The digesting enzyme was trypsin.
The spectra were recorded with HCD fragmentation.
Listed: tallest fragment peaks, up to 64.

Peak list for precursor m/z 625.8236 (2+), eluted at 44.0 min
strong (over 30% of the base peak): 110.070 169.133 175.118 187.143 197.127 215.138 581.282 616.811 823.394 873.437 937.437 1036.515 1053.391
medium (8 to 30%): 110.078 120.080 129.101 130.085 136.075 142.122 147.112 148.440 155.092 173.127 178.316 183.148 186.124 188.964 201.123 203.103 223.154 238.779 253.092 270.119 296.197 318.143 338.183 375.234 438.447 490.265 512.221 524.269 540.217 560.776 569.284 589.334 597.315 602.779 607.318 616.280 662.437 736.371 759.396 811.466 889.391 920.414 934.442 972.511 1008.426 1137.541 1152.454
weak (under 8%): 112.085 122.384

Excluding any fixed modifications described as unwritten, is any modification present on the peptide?
Yes, it has oxidation on M6.

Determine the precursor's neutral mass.
The expression (m/z − 1.00728) × 2 evaluates to 1249.633 Da.

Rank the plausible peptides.
LTVNSM[Oxidation]VDSLR
Reliability: 99%

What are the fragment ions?
Imm-R-NH3 (112.09), int. TV-CO (173.13), y1 (175.12), a2 (187.14), b2-H2O (197.13), int. TV (201.12), b2 (215.14), b3-H2O (296.20), y3 (375.23), y4 (490.27), y10-NH3²⁺ (560.78), y10²⁺ (569.28), y5 (589.33), p-H2O²⁺ (616.81), y6 (736.37), y7-CH4SO (759.40), y7 (823.39), y8-CH4SO (873.44), y8-NH3 (920.41), y8 (937.44), y9-CH4SO (972.51), y9 (1036.52), y10 (1137.54)

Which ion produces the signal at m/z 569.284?
The peak at m/z 569.284 is y10²⁺: the last 10 residues (TVNSMVDSLR), charge 2+.